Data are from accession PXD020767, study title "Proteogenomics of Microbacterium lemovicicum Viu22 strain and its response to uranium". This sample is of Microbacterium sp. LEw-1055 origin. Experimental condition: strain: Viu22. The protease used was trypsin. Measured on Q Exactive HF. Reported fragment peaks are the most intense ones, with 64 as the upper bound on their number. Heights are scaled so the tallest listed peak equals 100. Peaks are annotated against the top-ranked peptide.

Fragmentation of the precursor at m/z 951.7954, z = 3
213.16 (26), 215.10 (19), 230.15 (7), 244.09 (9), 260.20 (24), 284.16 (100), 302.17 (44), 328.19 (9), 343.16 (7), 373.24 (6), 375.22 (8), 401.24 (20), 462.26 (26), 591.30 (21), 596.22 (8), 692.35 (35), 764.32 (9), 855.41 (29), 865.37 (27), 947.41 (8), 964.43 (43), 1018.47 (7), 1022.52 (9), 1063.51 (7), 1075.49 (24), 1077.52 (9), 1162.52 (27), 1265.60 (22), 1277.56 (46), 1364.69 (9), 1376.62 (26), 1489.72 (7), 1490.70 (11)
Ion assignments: {"260.20": "y2 +LK", "375.22": "y3 +D", "462.26": "y4 +S", "591.30": "y5 +E", "692.35": "y6 +T", "855.41": "y7 +Y", "1018.47": "y8 +Y", "1075.49": "y9 +G", "1162.52": "y10 +S", "1277.56": "y11 +D", "1376.62": "y12 +V", "1489.72": "y13 +L", "302.17": "b3 +STI", "401.24": "b4 +V", "1022.52": "b9", "1265.60": "b11 +QD", "1364.69": "b12 +V", "284.16": "b3-H2O", "373.24": "a4", "213.16": "int. IV", "215.10": "int. DV", "230.15": "int. TK", "244.09": "int. QD", "328.19": "int. DVL", "343.16": "int. QDV"}
Putative peptide: STIVTKDNYQDVLVDSGYYTESDLK
Assignment confidence: 99%
Intensity explained: 82%
Backbone bonds with an ion: 16 of 24
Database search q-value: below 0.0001